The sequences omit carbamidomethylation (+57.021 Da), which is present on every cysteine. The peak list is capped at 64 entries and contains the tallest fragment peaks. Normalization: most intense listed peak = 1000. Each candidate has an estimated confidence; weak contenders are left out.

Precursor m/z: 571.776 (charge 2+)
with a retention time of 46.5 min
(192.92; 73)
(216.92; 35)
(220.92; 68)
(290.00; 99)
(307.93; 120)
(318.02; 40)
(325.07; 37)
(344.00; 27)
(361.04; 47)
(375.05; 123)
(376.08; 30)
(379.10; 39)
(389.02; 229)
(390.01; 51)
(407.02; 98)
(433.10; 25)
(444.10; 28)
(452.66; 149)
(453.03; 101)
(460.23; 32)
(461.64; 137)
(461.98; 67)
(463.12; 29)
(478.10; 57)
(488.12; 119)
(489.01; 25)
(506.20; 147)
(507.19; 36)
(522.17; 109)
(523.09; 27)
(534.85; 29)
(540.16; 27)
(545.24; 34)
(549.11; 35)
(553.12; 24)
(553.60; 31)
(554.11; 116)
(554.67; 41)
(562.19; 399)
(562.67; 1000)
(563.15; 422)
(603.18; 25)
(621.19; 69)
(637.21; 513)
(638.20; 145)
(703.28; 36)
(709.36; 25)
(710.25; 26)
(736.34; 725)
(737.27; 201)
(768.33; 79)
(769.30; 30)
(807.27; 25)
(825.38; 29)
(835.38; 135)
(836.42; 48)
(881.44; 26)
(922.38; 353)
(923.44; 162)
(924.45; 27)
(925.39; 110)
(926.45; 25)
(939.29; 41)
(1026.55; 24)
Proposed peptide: GYSVVDFGNGK
How sure: 0.99
Competing matches: none close
Mods: none
Calculated monoisotopic mass: 1141.5404 Da
Intensity explained: 72%
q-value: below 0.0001
From protein: Small ribosomal subunit protein uS8 (rpsH, B5ZYU9)
Neutral mass: 1141.537 Da
Fragment ions: 220.92 (b2) | 290.00 (b3-H2O) | 307.93 (b3) | 318.02 (y3) | 375.05 (y4) | 376.08 (y4+i) | 379.10 (a4) | 389.02 (b4-H2O) | 390.01 (b4-H2O+i) | 407.02 (b4) | 452.66 (y9-H2O(2+)) | 461.64 (y9(2+)) | 488.12 (b5-H2O) | 489.01 (b5-H2O+i) | 506.20 (b5) | 507.19 (b5+i) | 522.17 (y5) | 523.09 (y5+i) | 562.67 (prec-H2O(2+)) | 603.18 (b6-H2O) | 621.19 (b6) | 637.21 (y6) | 638.20 (y6+i) | 736.34 (y7) | 737.27 (y7+i) | 768.33 (b7) | 769.30 (b7+i) | 807.27 (b8-H2O) | 825.38 (b8) | 835.38 (y8) | 836.42 (y8+i) | 922.38 (y9) | 923.44 (y9+i) | 939.29 (b9)

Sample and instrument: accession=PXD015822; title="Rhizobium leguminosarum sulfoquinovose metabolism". Sample: Rhizobium cf. leguminosarum. The study examines how Rhizobium leguminosarum metabolises sulfoquinovose by comparing whole-cell proteomes of cultures grown with and without sulfoquinovose. Five biological replicates per growth condition were analysed by label-free quantification. Experimental condition: material: whole cell lysate; treatment: sulfoquinovose. The proteins had been digested by trypsin. Peptides were fragmented with CID and the spectra were recorded on LTQ Orbitrap Elite. Fragments were measured at unit resolution, so match them within 0.5 m/z.